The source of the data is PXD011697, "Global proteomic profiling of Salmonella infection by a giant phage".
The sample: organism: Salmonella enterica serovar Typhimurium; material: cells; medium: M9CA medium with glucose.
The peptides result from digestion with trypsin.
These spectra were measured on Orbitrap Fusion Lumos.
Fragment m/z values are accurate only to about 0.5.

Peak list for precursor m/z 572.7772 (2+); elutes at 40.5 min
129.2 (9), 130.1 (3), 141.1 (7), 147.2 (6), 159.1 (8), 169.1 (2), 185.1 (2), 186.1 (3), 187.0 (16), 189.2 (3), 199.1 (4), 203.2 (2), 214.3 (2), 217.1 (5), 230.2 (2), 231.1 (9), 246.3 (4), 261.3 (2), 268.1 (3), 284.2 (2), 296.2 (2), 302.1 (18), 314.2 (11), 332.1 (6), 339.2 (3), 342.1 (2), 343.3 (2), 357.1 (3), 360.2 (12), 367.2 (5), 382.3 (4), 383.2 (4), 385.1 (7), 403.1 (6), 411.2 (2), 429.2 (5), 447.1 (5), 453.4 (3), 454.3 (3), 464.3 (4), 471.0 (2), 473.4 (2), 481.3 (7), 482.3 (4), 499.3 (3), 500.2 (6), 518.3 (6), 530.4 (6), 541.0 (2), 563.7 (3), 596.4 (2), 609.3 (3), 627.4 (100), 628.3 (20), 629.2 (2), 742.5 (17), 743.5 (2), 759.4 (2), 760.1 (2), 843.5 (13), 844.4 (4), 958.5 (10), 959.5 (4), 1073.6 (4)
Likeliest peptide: AN(+0.98)DTDPGLNVK (0.98)
Elemental formula: C47H77N13O20
Monoisotopic mass: 1143.5408 Da
Precursor mass error: -0.8 ppm
Explained intensity: 70%
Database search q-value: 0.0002
Neutral mass: 1143.540 Da
Explained peaks:
627.4: y6
628.3: y6 isotope
302.1: b3
742.5: y7
187.0: b2
843.5: y8
360.2: y3
314.2: y6++
958.5: y9
129.2: y1-H2O
159.1: a2
385.1: b4-H2O
518.3: b5
147.2: y1
500.2: b5-H2O
530.4: y5
403.1: b4
246.3: y2
959.5: y9 isotope
1073.6: y10
844.4: y8 isotope
563.7: precursor-H2O++
169.1: b2-H2O
743.5: y7 isotope
284.2: b3-H2O
473.4: y4